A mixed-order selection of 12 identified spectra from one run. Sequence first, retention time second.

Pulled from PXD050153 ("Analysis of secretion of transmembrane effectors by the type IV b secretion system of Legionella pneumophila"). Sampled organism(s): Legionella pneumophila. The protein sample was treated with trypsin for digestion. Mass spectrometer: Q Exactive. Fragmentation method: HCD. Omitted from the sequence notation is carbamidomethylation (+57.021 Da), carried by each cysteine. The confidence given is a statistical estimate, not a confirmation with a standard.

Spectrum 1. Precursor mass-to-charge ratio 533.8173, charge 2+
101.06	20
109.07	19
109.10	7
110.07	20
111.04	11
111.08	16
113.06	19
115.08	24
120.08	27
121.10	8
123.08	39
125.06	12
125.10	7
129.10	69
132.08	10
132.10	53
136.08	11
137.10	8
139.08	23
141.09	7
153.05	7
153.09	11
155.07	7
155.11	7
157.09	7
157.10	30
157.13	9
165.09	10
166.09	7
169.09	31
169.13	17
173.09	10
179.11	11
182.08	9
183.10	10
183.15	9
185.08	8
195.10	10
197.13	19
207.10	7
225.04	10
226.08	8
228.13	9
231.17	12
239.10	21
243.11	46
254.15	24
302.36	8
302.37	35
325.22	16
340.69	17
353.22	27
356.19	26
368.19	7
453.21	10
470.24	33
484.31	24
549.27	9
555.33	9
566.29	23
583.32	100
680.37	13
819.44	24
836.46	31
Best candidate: NQLNLPVGVL
Assignment confidence: confident
Fragment assignments:
101.06	20	none
109.07	19	none
109.10	7	none
110.07	20	none
111.04	11	none
111.08	16	none
113.06	19	none
115.08	24	none
120.08	27	none
121.10	8	none
123.08	39	none
125.06	12	none
125.10	7	none
129.10	69	none
132.08	10	none
132.10	53	y1
136.08	11	none
137.10	8	none
139.08	23	none
141.09	7	none
153.05	7	none
153.09	11	none
155.07	7	none
155.11	7	none
157.09	7	none
157.10	30	none
157.13	9	none
165.09	10	none
166.09	7	none
169.09	31	none
169.13	17	none
173.09	10	none
179.11	11	none
182.08	9	none
183.10	10	none
183.15	9	none
185.08	8	none
195.10	10	none
197.13	19	none
207.10	7	none
225.04	10	none
226.08	8	b2-NH3
228.13	9	none
231.17	12	y2
239.10	21	none
243.11	46	b2
254.15	24	int. PVG
302.36	8	none
302.37	35	none
325.22	16	none
340.69	17	none
353.22	27	int. PVGV
356.19	26	b3
368.19	7	none
453.21	10	b4-NH3
470.24	33	b4
484.31	24	y5
549.27	9	none
555.33	9	a5
566.29	23	b5-NH3
583.32	100	b5
680.37	13	b6
819.44	24	b8-NH3
836.46	31	b8
Recorded at 47.4 min

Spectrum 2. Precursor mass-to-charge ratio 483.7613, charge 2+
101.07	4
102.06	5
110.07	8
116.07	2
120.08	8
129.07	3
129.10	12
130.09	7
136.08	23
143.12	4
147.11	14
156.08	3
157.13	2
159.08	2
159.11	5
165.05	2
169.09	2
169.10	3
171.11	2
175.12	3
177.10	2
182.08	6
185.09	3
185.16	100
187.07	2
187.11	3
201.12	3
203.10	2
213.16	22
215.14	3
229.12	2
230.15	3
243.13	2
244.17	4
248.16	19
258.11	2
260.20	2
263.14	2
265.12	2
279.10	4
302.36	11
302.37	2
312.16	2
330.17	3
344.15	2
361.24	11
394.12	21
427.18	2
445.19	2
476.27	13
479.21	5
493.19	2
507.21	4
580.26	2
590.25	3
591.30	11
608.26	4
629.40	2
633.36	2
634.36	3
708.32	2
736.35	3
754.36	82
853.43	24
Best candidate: IVYDDLTK
Assignment confidence: confident
Fragment assignments:
101.07	4	none
102.06	5	none
110.07	8	none
116.07	2	none
120.08	8	none
129.07	3	none
129.10	12	y1-H2O
130.09	7	y1-NH3
136.08	23	imm Y
143.12	4	none
147.11	14	y1
156.08	3	none
157.13	2	none
159.08	2	none
159.11	5	none
165.05	2	none
169.09	2	none
169.10	3	none
171.11	2	none
175.12	3	none
177.10	2	none
182.08	6	none
185.09	3	none
185.16	100	a2
187.07	2	none
187.11	3	none
201.12	3	int. DL-CO
203.10	2	none
213.16	22	b2
215.14	3	int. LT
229.12	2	int. DL
230.15	3	y2-H2O
243.13	2	none
244.17	4	none
248.16	19	y2
258.11	2	none
260.20	2	none
263.14	2	int. VY
265.12	2	none
279.10	4	int. YD
302.36	11	none
302.37	2	none
312.16	2	int. DLT-H2O
330.17	3	int. DLT
344.15	2	int. DDL
361.24	11	y3
394.12	21	int. YDD
427.18	2	none
445.19	2	int. DDLT
476.27	13	y4
479.21	5	none
493.19	2	int. VYDD
507.21	4	int. YDDL
580.26	2	none
590.25	3	none
591.30	11	y5
608.26	4	none
629.40	2	none
633.36	2	none
634.36	3	none
708.32	2	none
736.35	3	y6-H2O
754.36	82	y6
853.43	24	y7
Recorded at 21.8 min

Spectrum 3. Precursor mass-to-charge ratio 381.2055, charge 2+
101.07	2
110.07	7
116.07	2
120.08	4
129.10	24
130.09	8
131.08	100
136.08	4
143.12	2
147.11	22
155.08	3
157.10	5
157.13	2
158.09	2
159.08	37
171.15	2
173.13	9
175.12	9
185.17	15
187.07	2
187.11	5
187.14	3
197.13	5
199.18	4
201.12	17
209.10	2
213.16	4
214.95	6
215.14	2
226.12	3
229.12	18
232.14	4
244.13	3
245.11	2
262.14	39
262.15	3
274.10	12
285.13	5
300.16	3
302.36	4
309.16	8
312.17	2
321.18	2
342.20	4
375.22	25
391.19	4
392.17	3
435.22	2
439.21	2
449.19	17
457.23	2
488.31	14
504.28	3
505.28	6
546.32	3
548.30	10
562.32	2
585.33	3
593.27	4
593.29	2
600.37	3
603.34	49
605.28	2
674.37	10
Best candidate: SADIIDK
Assignment confidence: confident
Fragment assignments:
101.07	2	none
110.07	7	none
116.07	2	none
120.08	4	none
129.10	24	y1-H2O
130.09	8	y1-NH3
131.08	100	a2
136.08	4	none
143.12	2	none
147.11	22	y1
155.08	3	none
157.10	5	none
157.13	2	none
158.09	2	none
159.08	37	b2
171.15	2	none
173.13	9	none
175.12	9	none
185.17	15	none
187.07	2	int. AD
187.11	5	none
187.14	3	none
197.13	5	none
199.18	4	none
201.12	17	int. DI-CO
209.10	2	none
213.16	4	none
214.95	6	none
215.14	2	none
226.12	3	none
229.12	18	int. DI
232.14	4	none
244.13	3	y2-H2O
245.11	2	y2-NH3
262.14	39	y2
262.15	3	none
274.10	12	b3
285.13	5	none
300.16	3	int. ADI
302.36	4	none
309.16	8	none
312.17	2	none
321.18	2	none
342.20	4	int. DII
375.22	25	y3
391.19	4	none
392.17	3	none
435.22	2	none
439.21	2	none
449.19	17	none
457.23	2	int. DIID
488.31	14	y4
504.28	3	none
505.28	6	none
546.32	3	none
548.30	10	none
562.32	2	none
585.33	3	y5-H2O
593.27	4	none
593.29	2	none
600.37	3	none
603.34	49	y5
605.28	2	none
674.37	10	y6
Recorded at 12.9 min

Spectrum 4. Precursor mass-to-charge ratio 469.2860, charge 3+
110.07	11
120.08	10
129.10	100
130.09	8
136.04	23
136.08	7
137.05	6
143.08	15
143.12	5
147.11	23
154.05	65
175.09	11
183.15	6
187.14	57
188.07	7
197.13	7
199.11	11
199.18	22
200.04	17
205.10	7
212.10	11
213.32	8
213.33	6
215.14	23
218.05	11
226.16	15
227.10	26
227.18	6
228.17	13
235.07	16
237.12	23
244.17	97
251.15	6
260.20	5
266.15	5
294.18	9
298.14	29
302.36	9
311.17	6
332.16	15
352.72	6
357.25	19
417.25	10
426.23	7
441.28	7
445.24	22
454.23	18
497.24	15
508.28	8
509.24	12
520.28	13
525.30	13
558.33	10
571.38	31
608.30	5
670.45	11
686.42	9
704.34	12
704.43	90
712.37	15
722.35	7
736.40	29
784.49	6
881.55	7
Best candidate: VKPEAPNVTLLPK
Assignment confidence: confident
Fragment assignments:
110.07	11	none
120.08	10	none
129.10	100	y1-H2O
130.09	8	y1-NH3
136.04	23	none
136.08	7	none
137.05	6	none
143.08	15	none
143.12	5	none
147.11	23	y1
154.05	65	none
175.09	11	none
183.15	6	none
187.14	57	none
188.07	7	none
197.13	7	none
199.11	11	none
199.18	22	none
200.04	17	none
205.10	7	none
212.10	11	none
213.32	8	none
213.33	6	none
215.14	23	none
218.05	11	none
226.16	15	y2-H2O
227.10	26	none
227.18	6	none
228.17	13	b2
235.07	16	none
237.12	23	none
244.17	97	y2
251.15	6	none
260.20	5	none
266.15	5	none
294.18	9	none
298.14	29	int. PEA
302.36	9	none
311.17	6	int. PNV
332.16	15	none
352.72	6	none
357.25	19	y3
417.25	10	none
426.23	7	int. KPEA
441.28	7	y8++
445.24	22	none
454.23	18	none
497.24	15	none
508.28	8	b5-NH3
509.24	12	int. PEAPN
520.28	13	none
525.30	13	b5
558.33	10	none
571.38	31	y5
608.30	5	int. PEAPNV
670.45	11	y6
686.42	9	none
704.34	12	none
704.43	90	none
712.37	15	none
722.35	7	none
736.40	29	b7
784.49	6	y7
881.55	7	y8
Recorded at 26.8 min

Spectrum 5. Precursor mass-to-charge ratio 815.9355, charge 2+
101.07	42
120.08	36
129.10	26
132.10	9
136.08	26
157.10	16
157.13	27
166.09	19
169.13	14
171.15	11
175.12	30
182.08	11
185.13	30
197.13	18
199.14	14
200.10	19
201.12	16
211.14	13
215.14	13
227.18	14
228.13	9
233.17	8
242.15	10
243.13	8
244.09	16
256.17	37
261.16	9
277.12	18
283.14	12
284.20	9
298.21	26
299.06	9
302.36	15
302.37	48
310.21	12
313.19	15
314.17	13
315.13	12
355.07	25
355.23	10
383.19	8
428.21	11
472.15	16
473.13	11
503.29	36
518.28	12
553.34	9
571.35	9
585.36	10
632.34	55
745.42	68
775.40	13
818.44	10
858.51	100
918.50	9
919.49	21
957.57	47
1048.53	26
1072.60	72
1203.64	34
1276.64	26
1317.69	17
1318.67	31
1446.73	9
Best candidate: GVVVDIETTVN[Deamidated]SIQR
Assignment confidence: probable
Fragment assignments:
101.07	42	imm Q
120.08	36	none
129.10	26	a2
132.10	9	none
136.08	26	none
157.10	16	b2
157.13	27	none
166.09	19	none
169.13	14	none
171.15	11	none
175.12	30	y1
182.08	11	none
185.13	30	none
197.13	18	none
199.14	14	none
200.10	19	none
201.12	16	none
211.14	13	none
215.14	13	none
227.18	14	none
228.13	9	none
233.17	8	none
242.15	10	none
243.13	8	none
244.09	16	none
256.17	37	b3
261.16	9	none
277.12	18	none
283.14	12	none
284.20	9	none
298.21	26	none
299.06	9	none
302.36	15	none
302.37	48	none
310.21	12	none
313.19	15	none
314.17	13	none
315.13	12	none
355.07	25	none
355.23	10	b4
383.19	8	none
428.21	11	none
472.15	16	none
473.13	11	none
503.29	36	y4
518.28	12	none
553.34	9	none
571.35	9	none
585.36	10	none
632.34	55	none
745.42	68	none
775.40	13	none
818.44	10	y7
858.51	100	none
918.50	9	none
919.49	21	y8
957.57	47	none
1048.53	26	y9
1072.60	72	none
1203.64	34	none
1276.64	26	y11
1317.69	17	none
1318.67	31	none
1446.73	9	none
Recorded at 43.8 min

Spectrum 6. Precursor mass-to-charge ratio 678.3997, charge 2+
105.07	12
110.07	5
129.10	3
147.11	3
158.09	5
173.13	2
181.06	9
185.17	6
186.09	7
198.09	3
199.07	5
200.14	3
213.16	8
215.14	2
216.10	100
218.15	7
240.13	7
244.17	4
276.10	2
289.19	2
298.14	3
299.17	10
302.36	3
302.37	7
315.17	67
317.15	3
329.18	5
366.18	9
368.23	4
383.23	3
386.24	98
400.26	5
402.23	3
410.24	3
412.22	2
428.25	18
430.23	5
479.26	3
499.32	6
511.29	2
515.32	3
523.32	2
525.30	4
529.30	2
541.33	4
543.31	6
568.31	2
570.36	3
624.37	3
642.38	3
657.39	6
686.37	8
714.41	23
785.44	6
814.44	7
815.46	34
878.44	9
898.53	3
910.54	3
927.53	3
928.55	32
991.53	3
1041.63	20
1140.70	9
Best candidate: SQVILTGSAIPAAK
Assignment confidence: confident
Fragment assignments:
105.07	12	none
110.07	5	none
129.10	3	y1-H2O
147.11	3	y1
158.09	5	none
173.13	2	none
181.06	9	none
185.17	6	int. VI-CO
186.09	7	none
198.09	3	b2-H2O
199.07	5	b2-NH3
200.14	3	y2-H2O
213.16	8	int. VI
215.14	2	int. LT
216.10	100	b2
218.15	7	y2
240.13	7	int. PAA
244.17	4	none
276.10	2	none
289.19	2	y3
298.14	3	b3-NH3
299.17	10	none
302.36	3	none
302.37	7	none
315.17	67	b3
317.15	3	int. TGSA
329.18	5	int. GSAI
366.18	9	none
368.23	4	y4-H2O
383.23	3	none
386.24	98	y4
400.26	5	a4
402.23	3	none
410.24	3	b4-H2O
412.22	2	none
428.25	18	b4
430.23	5	none
479.26	3	none
499.32	6	y5
511.29	2	none
515.32	3	none
523.32	2	b5-H2O
525.30	4	none
529.30	2	none
541.33	4	b5
543.31	6	none
568.31	2	none
570.36	3	y6
624.37	3	b6-H2O
642.38	3	b6
657.39	6	y7
686.37	8	none
714.41	23	y8
785.44	6	none
814.44	7	none
815.46	34	y9
878.44	9	none
898.53	3	none
910.54	3	y10-H2O
927.53	3	none
928.55	32	y10
991.53	3	none
1041.63	20	y11
1140.70	9	y12
Recorded at 27.4 min

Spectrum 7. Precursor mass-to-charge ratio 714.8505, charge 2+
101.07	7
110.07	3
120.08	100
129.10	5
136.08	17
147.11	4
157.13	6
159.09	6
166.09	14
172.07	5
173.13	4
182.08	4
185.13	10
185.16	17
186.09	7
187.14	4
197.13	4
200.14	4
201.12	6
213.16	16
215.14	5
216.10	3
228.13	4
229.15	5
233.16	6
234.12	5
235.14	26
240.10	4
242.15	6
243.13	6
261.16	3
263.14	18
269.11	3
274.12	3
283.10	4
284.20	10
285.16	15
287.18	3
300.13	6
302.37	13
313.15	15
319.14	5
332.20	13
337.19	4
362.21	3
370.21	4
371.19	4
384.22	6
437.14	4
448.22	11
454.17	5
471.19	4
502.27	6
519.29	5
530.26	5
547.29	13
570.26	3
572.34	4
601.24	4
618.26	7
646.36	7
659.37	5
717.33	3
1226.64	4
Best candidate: YVGQVVGNQGNFF
Assignment confidence: confident
Fragment assignments:
101.07	7	imm Q
110.07	3	none
120.08	100	imm F
129.10	5	none
136.08	17	imm Y
147.11	4	none
157.13	6	none
159.09	6	none
166.09	14	y1
172.07	5	int. GN
173.13	4	none
182.08	4	none
185.13	10	none
185.16	17	none
186.09	7	int. GQ
187.14	4	none
197.13	4	none
200.14	4	int. QV-CO
201.12	6	none
213.16	16	none
215.14	5	none
216.10	3	none
228.13	4	int. QV
229.15	5	none
233.16	6	none
234.12	5	none
235.14	26	a2
240.10	4	none
242.15	6	none
243.13	6	none
261.16	3	none
263.14	18	b2
269.11	3	none
274.12	3	none
283.10	4	none
284.20	10	none
285.16	15	int. VGQ
287.18	3	none
300.13	6	int. GNQ
302.37	13	none
313.15	15	y2
319.14	5	int. GNF
332.20	13	none
337.19	4	none
362.21	3	none
370.21	4	int. VVGN
371.19	4	none
384.22	6	int. VGQV
437.14	4	none
448.22	11	b4
454.17	5	none
471.19	4	none
502.27	6	none
519.29	5	a5
530.26	5	b5-NH3
547.29	13	b5
570.26	3	none
572.34	4	none
601.24	4	none
618.26	7	none
646.36	7	b6
659.37	5	none
717.33	3	none
1226.64	4	none
Recorded at 41.0 min

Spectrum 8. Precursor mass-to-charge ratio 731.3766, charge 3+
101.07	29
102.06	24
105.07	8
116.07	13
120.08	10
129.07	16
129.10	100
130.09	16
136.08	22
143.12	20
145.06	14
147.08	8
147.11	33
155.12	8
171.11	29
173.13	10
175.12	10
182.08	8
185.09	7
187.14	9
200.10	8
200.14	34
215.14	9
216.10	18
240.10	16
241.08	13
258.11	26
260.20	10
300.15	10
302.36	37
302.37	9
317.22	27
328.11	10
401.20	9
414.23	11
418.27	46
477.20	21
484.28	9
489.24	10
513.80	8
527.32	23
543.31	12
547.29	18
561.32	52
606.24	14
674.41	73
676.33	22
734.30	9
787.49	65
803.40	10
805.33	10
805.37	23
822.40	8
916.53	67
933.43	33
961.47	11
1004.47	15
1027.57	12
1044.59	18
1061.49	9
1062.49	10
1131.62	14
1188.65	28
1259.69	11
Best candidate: KAPSYEEQAGSQELLE[Methyl]TGIK
Assignment confidence: probable
Fragment assignments:
101.07	29	imm Q
102.06	24	imm E
105.07	8	none
116.07	13	none
120.08	10	none
129.07	16	int. AG
129.10	100	y1-H2O
130.09	16	y1-NH3
136.08	22	imm Y
143.12	20	int. GI-CO
145.06	14	int. GS
147.08	8	none
147.11	33	y1
155.12	8	none
171.11	29	int. GI
173.13	10	none
175.12	10	none
182.08	8	none
185.09	7	int. PS
187.14	9	none
200.10	8	int. QA
200.14	34	b2
215.14	9	none
216.10	18	int. SQ
240.10	16	int. EQ-H2O
241.08	13	none
258.11	26	int. EQ
260.20	10	y2
300.15	10	none
302.36	37	none
302.37	9	none
317.22	27	y3
328.11	10	none
401.20	9	none
414.23	11	none
418.27	46	y4
477.20	21	int. PSYE
484.28	9	int. QELL
489.24	10	none
513.80	8	y9-H2O++
527.32	23	none
543.31	12	y5-H2O
547.29	18	b5
561.32	52	y5
606.24	14	int. PSYEE
674.41	73	y6
676.33	22	b6
734.30	9	int. PSYEEQ
787.49	65	y7
803.40	10	none
805.33	10	none
805.37	23	b7
822.40	8	none
916.53	67	y8
933.43	33	b8
961.47	11	none
1004.47	15	b9
1027.57	12	y9-NH3
1044.59	18	y9
1061.49	9	b10
1062.49	10	b10 isotope
1131.62	14	y10
1188.65	28	y11
1259.69	11	y12
Recorded at 29.7 min

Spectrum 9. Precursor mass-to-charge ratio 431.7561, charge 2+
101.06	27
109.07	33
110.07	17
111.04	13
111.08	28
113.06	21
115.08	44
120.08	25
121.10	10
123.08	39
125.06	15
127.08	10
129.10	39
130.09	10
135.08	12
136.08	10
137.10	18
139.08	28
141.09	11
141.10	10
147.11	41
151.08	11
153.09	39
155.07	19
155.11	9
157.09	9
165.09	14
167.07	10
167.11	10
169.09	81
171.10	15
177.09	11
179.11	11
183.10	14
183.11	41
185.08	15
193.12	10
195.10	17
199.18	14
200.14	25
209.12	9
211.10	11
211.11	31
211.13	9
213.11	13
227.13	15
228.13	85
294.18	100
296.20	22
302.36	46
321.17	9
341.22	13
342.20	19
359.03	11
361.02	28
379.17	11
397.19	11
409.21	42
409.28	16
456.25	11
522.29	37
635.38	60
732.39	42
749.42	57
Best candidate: LNLLDFK
Assignment confidence: confident
Fragment assignments:
101.06	27	none
109.07	33	none
110.07	17	none
111.04	13	none
111.08	28	none
113.06	21	none
115.08	44	none
120.08	25	imm F
121.10	10	none
123.08	39	none
125.06	15	none
127.08	10	none
129.10	39	y1-H2O
130.09	10	y1-NH3
135.08	12	none
136.08	10	none
137.10	18	none
139.08	28	none
141.09	11	none
141.10	10	none
147.11	41	y1
151.08	11	none
153.09	39	none
155.07	19	none
155.11	9	none
157.09	9	none
165.09	14	none
167.07	10	none
167.11	10	none
169.09	81	none
171.10	15	none
177.09	11	none
179.11	11	none
183.10	14	none
183.11	41	none
185.08	15	none
193.12	10	none
195.10	17	none
199.18	14	none
200.14	25	a2
209.12	9	none
211.10	11	none
211.11	31	b2-NH3
211.13	9	none
213.11	13	none
227.13	15	none
228.13	85	b2
294.18	100	y2
296.20	22	none
302.36	46	none
321.17	9	none
341.22	13	b3
342.20	19	int. LLD
359.03	11	none
361.02	28	none
379.17	11	none
397.19	11	none
409.21	42	y3
409.28	16	none
456.25	11	int. NLLD
522.29	37	y4
635.38	60	y5
732.39	42	y6-NH3
749.42	57	y6
Recorded at 39.5 min

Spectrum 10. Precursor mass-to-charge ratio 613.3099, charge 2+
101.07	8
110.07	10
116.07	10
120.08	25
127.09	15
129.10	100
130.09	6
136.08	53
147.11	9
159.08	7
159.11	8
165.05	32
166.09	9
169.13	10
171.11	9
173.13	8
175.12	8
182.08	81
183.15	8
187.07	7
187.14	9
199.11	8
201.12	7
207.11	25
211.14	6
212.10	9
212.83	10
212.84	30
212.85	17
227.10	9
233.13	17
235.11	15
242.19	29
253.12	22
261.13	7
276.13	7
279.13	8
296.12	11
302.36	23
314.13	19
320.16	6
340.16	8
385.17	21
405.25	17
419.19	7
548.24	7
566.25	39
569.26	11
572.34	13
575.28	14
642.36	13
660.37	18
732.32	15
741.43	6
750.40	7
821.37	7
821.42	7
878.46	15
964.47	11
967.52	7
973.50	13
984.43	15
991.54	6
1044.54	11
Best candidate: LKYPSAPTDAY
Assignment confidence: confident
Fragment assignments:
101.07	8	none
110.07	10	none
116.07	10	none
120.08	25	none
127.09	15	none
129.10	100	none
130.09	6	none
136.08	53	imm Y
147.11	9	none
159.08	7	none
159.11	8	none
165.05	32	none
166.09	9	none
169.13	10	none
171.11	9	none
173.13	8	none
175.12	8	none
182.08	81	y1
183.15	8	none
187.07	7	none
187.14	9	none
199.11	8	none
201.12	7	none
207.11	25	none
211.14	6	none
212.10	9	none
212.83	10	none
212.84	30	none
212.85	17	none
227.10	9	none
233.13	17	none
235.11	15	y2-H2O
242.19	29	b2
253.12	22	y2
261.13	7	none
276.13	7	none
279.13	8	none
296.12	11	int. PTD-H2O
302.36	23	none
314.13	19	int. PTD
320.16	6	none
340.16	8	none
385.17	21	int. APTD
405.25	17	b3
419.19	7	int. YPSA
548.24	7	y5-H2O
566.25	39	y5
569.26	11	int. PSAPTD
572.34	13	none
575.28	14	none
642.36	13	b6-H2O
660.37	18	b6
732.32	15	none
741.43	6	none
750.40	7	none
821.37	7	y8
821.42	7	none
878.46	15	none
964.47	11	none
967.52	7	none
973.50	13	b9
984.43	15	y9
991.54	6	none
1044.54	11	b10
Recorded at 24.8 min

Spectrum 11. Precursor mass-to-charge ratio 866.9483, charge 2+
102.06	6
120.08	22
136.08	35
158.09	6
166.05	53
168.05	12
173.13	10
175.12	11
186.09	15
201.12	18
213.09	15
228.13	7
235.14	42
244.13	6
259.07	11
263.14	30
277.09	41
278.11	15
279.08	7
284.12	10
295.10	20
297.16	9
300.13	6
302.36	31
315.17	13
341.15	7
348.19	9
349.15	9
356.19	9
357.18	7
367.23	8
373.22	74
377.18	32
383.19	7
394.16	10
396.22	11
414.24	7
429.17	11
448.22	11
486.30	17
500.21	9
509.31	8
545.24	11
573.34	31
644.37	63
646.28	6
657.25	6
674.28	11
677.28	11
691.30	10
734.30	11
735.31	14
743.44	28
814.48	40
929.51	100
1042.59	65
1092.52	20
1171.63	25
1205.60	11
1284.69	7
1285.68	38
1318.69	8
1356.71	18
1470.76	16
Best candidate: VYNANQ[Deamidated]IDAVASLPTR
Assignment confidence: confident
Fragment assignments:
102.06	6	none
120.08	22	none
136.08	35	imm Y
158.09	6	y1-NH3
166.05	53	none
168.05	12	none
173.13	10	int. SL-CO
175.12	11	y1
186.09	15	int. NA
201.12	18	int. SL
213.09	15	none
228.13	7	none
235.14	42	a2
244.13	6	none
259.07	11	none
263.14	30	b2
277.09	41	none
278.11	15	int. YN
279.08	7	none
284.12	10	none
295.10	20	none
297.16	9	none
300.13	6	int. NAN
302.36	31	none
315.17	13	none
341.15	7	none
348.19	9	none
349.15	9	int. YNA
356.19	9	y3-NH3
357.18	7	int. NQ[Deamidated]I
367.23	8	none
373.22	74	y3
377.18	32	b3
383.19	7	none
394.16	10	none
396.22	11	none
414.24	7	none
429.17	11	int. NANQ[Deamidated]
448.22	11	b4
486.30	17	y4
500.21	9	none
509.31	8	none
545.24	11	b5-NH3
573.34	31	y5
644.37	63	y6
646.28	6	none
657.25	6	none
674.28	11	b6-NH3
677.28	11	none
691.30	10	b6
734.30	11	none
735.31	14	none
743.44	28	y7
814.48	40	y8
929.51	100	y9
1042.59	65	y10
1092.52	20	none
1171.63	25	y11
1205.60	11	none
1284.69	7	none
1285.68	38	y12
1318.69	8	none
1356.71	18	y13
1470.76	16	y14
Recorded at 33.8 min

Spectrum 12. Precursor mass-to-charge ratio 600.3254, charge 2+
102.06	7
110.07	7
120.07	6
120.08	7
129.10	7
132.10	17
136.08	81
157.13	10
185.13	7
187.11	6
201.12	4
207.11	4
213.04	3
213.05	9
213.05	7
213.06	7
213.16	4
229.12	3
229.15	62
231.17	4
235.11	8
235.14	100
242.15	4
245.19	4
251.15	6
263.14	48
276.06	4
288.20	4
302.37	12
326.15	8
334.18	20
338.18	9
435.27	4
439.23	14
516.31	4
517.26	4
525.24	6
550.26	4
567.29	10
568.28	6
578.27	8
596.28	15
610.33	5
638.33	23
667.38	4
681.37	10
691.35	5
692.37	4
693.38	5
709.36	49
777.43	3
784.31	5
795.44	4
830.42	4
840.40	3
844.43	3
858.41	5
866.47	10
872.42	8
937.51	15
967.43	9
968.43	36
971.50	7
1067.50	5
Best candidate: VYAAQTSHLPL
Assignment confidence: confident
Fragment assignments:
102.06	7	none
110.07	7	imm H
120.07	6	none
120.08	7	none
129.10	7	none
132.10	17	y1
136.08	81	imm Y
157.13	10	none
185.13	7	none
187.11	6	none
201.12	4	none
207.11	4	int. YA-CO
213.04	3	none
213.05	9	none
213.05	7	none
213.06	7	none
213.16	4	none
229.12	3	none
229.15	62	y2
231.17	4	none
235.11	8	int. YA
235.14	100	a2
242.15	4	none
245.19	4	none
251.15	6	int. HL
263.14	48	b2
276.06	4	none
288.20	4	none
302.37	12	none
326.15	8	int. TSH
334.18	20	b3
338.18	9	int. SHL
435.27	4	none
439.23	14	int. TSHL
516.31	4	none
517.26	4	none
525.24	6	none
550.26	4	none
567.29	10	none
568.28	6	none
578.27	8	none
596.28	15	none
610.33	5	none
638.33	23	none
667.38	4	y6
681.37	10	none
691.35	5	none
692.37	4	none
693.38	5	none
709.36	49	none
777.43	3	y7-H2O
784.31	5	none
795.44	4	y7
830.42	4	a8
840.40	3	b8-H2O
844.43	3	none
858.41	5	b8
866.47	10	y8
872.42	8	none
937.51	15	y9
967.43	9	none
968.43	36	none
971.50	7	b9
1067.50	5	none
Recorded at 29.0 min